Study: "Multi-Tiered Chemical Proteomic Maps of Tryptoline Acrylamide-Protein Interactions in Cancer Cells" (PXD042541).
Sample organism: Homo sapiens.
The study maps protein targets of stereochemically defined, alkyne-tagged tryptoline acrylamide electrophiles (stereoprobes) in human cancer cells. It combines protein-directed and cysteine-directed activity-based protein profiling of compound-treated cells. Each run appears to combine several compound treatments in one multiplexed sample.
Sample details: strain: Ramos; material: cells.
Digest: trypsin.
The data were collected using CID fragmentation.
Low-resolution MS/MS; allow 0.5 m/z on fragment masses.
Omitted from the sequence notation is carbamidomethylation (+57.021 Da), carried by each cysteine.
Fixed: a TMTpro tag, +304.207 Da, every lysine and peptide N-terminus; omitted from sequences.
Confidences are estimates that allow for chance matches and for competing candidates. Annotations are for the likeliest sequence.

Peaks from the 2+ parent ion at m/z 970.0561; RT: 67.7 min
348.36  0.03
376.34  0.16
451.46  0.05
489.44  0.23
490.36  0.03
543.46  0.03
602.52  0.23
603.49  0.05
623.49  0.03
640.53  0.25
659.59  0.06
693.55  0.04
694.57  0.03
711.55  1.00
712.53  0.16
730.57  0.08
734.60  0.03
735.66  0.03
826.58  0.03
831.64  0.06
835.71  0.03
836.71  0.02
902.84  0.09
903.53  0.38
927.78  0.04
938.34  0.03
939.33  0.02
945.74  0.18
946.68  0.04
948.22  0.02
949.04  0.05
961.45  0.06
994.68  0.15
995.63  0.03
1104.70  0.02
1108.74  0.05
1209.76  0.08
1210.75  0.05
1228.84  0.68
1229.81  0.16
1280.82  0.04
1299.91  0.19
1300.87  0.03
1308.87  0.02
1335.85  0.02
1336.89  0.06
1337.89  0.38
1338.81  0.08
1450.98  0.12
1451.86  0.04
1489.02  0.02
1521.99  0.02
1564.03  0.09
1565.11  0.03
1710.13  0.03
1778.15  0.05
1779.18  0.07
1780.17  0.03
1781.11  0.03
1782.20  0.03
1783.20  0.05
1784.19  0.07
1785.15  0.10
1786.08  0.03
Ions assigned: 543.46 [y5], 640.53 [y6 +P], 711.55 [y7 +A], 826.58 [y8 +D], 994.68 [y10 +PA], 1108.74 [y11 +N], 1209.76 [y12 +T], 1280.82 [y13 +A], 1337.89 [y14 +G], 1450.98 [y15 +I], 1564.03 [y16 +L], 376.34 [b1 +A], 489.44 [b2 +L], 602.52 [b3 +I], 659.59 [b4 +G], 730.57 [b5 +A], 831.64 [b6 +T], 945.74 [b7 +N], 1228.84 [b10 +PAD], 1299.91 [b11 +A], 623.49 [y6-NH3], 693.55 [y7-H2O], 927.78 [b7-H2O], 348.36 [a1], 490.36 [b2 M+1], 603.49 [b3 M+1], 946.68 [b7 M+1], 995.63 [y10 M+1], 1229.81 [b10 M+1], 1300.87 [b11 M+1], 1338.81 [y14 M+1], 1451.86 [y15 M+1], 1565.11 [y16 M+1]
Likeliest peptide: ALIGATNPADAPPGTIR (99%)
PTMs: only the fixed ones; Mass error: +6.0 ppm; Matched intensity: 73%; Backbone bonds with an ion: 11 of 16; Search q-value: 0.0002; Source protein: Nucleoside diphosphate kinase 3 (NME3, Q13232); Taxon: Homo sapiens; Neutral mass: 1938.098 Da; Order taken from the database: P8-A9, P13-R17